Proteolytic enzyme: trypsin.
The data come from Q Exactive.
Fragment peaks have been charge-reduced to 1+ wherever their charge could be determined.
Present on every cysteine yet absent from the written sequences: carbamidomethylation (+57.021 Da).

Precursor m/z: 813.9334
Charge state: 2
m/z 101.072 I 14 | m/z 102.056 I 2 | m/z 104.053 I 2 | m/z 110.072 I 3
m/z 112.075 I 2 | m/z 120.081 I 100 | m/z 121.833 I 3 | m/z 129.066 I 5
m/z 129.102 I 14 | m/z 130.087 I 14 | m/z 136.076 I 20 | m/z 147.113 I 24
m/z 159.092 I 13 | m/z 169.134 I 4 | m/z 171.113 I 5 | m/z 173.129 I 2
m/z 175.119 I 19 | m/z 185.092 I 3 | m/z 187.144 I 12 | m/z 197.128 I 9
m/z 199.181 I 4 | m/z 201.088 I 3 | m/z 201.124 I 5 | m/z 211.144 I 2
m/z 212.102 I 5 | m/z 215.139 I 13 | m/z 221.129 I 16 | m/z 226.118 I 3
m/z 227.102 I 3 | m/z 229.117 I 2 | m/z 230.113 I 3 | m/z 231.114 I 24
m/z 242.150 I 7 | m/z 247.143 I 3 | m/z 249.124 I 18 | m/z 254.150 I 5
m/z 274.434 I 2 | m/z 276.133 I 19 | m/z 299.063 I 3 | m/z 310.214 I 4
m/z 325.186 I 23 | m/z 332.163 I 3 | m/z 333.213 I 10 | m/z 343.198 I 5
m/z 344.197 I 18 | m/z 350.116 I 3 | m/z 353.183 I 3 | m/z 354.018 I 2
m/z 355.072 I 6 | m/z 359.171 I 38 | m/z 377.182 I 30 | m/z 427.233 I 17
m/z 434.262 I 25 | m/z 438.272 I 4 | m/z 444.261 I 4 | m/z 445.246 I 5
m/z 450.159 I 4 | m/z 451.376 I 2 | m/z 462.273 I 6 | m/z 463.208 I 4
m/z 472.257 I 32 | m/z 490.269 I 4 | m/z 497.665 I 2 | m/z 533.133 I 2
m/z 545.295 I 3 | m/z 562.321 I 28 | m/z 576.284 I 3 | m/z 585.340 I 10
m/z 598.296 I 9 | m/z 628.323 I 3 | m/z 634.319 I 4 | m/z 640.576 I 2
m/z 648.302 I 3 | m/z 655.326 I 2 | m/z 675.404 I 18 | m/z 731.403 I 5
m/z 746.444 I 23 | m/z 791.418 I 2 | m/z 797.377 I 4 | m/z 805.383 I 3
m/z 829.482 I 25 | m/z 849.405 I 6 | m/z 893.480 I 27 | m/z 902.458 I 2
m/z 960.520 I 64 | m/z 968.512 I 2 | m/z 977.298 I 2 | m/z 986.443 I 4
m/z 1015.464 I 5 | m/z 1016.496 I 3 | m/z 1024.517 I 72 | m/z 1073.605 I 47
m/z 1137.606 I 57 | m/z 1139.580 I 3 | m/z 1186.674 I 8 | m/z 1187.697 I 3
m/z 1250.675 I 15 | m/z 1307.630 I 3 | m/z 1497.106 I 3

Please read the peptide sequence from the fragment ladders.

Precursor m/z 813.9334 at 2+ works out to 1625.852 Da neutral mass.

y series | from C-terminus | start H2O + H+ (19.018):
y1 147.113: +128.095 = K
y3 333.213: +186.100 = a gap that may be S + V (this step gives no order)
y4 434.262: +101.049 = T
y5 562.321: +128.059 = Q
y6 675.404: +113.083 = L/I
y7 746.444: +71.040 = A
y8 893.480: +147.036 = M(+15.99)
y9 1024.517: +131.037 = M
y10 1137.606: +113.089 = L/I
y11 1250.675: +113.069 = L/I
Whole peptide (MH+) minus the last y ion: 376.18 = an unread stretch

Series: b; read from: N-terminus; start: a proton (1.007):
b ion 129.066: +128.059 = a gap that may be Q, or A + G (this step gives no order)
b ion 276.133: +147.067 = F
b ion 377.182: +101.049 = T
b ion 490.269: +113.087 = L/I

Partial sequence: <gap 128.059>FTLLMM[+15.9949]ALQT<gap 186.100>K. Read L as L or I.

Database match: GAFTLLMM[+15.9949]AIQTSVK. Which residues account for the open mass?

GA weighs 128.059, for the gap of 128.059.
SV weighs 186.100, for the gap of 186.100.
The peptide's calculated mass is 1625.852 Da.

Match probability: 98%
Assigned peaks: 101.072 is a2+; 104.053 is M immonium; 120.081 is F immonium; 129.066 is b2+; 129.102 is y1-H2O+; 130.087 is y1-NH3+; 147.113 is y1+; 187.144 is int. TL-CO; 197.128 is int. TL-H2O; 212.102 is int. QT-H2O; 215.139 is int. TL; 221.129 is int. FT-CO; 230.113 is int. QT; 231.114 is int. FT-H2O; 242.150 is int. IQ; 249.124 is int. FT; 276.133 is b3+; 325.186 is int. IQT-H2O; 332.163 is int. M[+15.9949]AI; 333.213 is y3+; 343.198 is int. IQT; 359.171 is b4-H2O+; 377.182 is b4+; 434.262 is y4+; 462.273 is a5+; 463.208 is int. LMM[+15.9949]A; 472.257 is b5-H2O+; 490.269 is b5+; 545.295 is y5-NH3+; 562.321 is y5+; 585.340 is b6-H2O+; 675.404 is y6+; 746.444 is y7+; 829.482 is y8-CH4SO+; 893.480 is y8+; 960.520 is y9-CH4SO+; 1024.517 is y9+; 1073.605 is y10-CH4SO+; 1137.606 is y10+; 1250.675 is y11+